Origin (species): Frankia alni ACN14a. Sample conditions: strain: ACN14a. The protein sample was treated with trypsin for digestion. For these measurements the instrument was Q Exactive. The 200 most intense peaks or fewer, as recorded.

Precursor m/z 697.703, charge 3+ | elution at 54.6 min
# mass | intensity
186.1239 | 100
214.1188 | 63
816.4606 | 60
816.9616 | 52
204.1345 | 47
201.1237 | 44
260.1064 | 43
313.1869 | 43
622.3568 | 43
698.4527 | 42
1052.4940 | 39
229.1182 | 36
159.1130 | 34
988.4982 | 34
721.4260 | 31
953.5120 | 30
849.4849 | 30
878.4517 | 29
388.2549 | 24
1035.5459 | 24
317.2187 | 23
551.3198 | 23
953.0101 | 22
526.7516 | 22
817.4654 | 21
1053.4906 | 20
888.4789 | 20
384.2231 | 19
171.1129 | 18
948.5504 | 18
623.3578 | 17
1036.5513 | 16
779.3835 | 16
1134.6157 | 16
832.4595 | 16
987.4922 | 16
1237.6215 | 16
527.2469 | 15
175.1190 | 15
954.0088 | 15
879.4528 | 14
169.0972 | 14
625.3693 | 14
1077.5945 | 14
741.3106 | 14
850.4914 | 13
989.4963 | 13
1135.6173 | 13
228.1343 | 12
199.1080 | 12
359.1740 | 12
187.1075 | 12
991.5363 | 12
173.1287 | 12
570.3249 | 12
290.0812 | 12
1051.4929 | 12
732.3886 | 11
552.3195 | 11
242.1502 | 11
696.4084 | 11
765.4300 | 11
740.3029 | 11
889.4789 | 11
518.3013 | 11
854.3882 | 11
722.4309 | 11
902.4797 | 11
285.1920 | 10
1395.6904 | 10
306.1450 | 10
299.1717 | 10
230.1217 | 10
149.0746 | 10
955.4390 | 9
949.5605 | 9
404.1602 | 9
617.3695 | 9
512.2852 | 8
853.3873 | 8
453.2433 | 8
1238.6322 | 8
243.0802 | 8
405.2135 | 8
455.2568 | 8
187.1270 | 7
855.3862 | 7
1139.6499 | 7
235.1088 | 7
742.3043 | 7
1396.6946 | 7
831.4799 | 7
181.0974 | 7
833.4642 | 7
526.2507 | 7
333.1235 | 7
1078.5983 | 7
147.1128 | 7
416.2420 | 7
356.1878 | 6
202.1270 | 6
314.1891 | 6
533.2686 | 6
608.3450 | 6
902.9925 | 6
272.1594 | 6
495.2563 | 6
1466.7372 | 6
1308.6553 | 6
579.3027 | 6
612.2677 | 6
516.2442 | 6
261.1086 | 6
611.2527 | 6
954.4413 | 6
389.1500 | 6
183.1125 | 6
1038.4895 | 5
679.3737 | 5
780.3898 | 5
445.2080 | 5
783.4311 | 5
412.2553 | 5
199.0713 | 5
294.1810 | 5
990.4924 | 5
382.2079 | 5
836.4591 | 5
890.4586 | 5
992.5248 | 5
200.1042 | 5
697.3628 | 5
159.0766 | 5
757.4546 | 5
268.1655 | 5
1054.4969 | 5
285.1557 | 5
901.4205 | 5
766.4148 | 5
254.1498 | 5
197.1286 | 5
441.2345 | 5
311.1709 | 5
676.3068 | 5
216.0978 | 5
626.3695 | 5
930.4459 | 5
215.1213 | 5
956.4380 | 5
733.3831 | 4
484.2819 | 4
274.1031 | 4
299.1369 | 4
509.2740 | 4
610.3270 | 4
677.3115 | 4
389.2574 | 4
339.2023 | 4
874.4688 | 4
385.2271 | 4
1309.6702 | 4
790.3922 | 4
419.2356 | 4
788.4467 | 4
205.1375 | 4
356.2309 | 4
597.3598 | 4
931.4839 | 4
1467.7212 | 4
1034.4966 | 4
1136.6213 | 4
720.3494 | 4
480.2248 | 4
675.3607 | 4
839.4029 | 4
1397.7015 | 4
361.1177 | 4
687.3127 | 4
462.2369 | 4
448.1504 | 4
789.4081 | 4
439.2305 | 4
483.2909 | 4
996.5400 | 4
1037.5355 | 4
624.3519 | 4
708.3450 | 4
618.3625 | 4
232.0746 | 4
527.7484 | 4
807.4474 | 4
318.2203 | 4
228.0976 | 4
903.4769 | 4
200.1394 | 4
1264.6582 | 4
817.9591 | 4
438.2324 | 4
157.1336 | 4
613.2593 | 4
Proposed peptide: NVVAAGLASAC[+57.0215]EVQVAYAIGK
Posterior probability: 99%
Explained intensity: 46%
Cleavages seen: 19 of 20
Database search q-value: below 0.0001
Taxon: Frankia alni
Neutral mass: 2090.087 Da
Order taken from the database: N1-V2
Marked peaks: 147.1128 -> y1; 159.0766 -> int AS; 159.1130 -> y3++; 171.1129 -> int VA; 186.1239 -> a2; 187.1075 -> y2-NH3; 187.1270 -> a2 isotope; 200.1042 -> int AAG; 200.1394 -> int VQ-CO; 201.1237 -> int EV-CO; 202.1270 -> int EV-CO isotope; 204.1345 -> y2; 205.1375 -> y2 isotope; 214.1188 -> b2; 215.1213 -> b2 isotope; 228.1343 -> int VQ; 229.1182 -> int EV; 230.1217 -> int EV isotope; 232.0746 -> int AC[+57.0215]; 235.1088 -> int AY; 242.1502 -> int VAA; 254.1498 -> int LAS-H2O; 272.1594 -> int LAS; 285.1920 -> a3; 290.0812 -> int C[+57.0215]E; 299.1717 -> int QVA; 306.1450 -> int AYA; 313.1869 -> b3; 314.1891 -> b3 isotope; 317.2187 -> y3; 318.2203 -> y3 isotope; 356.2309 -> a4; 361.1177 -> int AC[+57.0215]E; 384.2231 -> b4; 385.2271 -> b4 isotope; 388.2549 -> y4; 389.1500 -> int C[+57.0215]EV; 389.2574 -> y4 isotope; 405.2135 -> int VAYA; 438.2324 -> b5-NH3; 448.1504 -> int SAC[+57.0215]E; 455.2568 -> b5; 462.2369 -> int QVAY; 495.2563 -> b6-NH3; 512.2852 -> b6; 551.3198 -> y5; 552.3195 -> y5 isotope; 608.3450 -> b7-NH3; 622.3568 -> y6; 623.3578 -> y6 isotope; 625.3693 -> b7; 626.3695 -> b7 isotope; 679.3737 -> b8-NH3; 721.4260 -> y7; 722.4309 -> y7 isotope; 765.4300 -> b9-H2O; 766.4148 -> b9-NH3; 783.4311 -> b9; 832.4595 -> y8-NH3; 833.4642 -> y8-NH3 isotope; 836.4591 -> b10-H2O; 849.4849 -> y8; 850.4914 -> y8 isotope; 948.5504 -> y9; 949.5605 -> y9 isotope; 1077.5945 -> y10; 1078.5983 -> y10 isotope; 1237.6215 -> y11; 1238.6322 -> y11 isotope; 1308.6553 -> y12; 1395.6904 -> y13; 1396.6946 -> y13 isotope; 1397.7015 -> y13 2nd isotope; 1466.7372 -> y14
Probably co-isolated: MQVFGVDVGGSGIK, charge 2, m/z 697.36; its peaks: 260.1064 -> b2; 359.1740 -> b3; 732.3886 -> y8; 888.4789 -> y10; 1035.5459 -> y11; 1134.6157 -> y12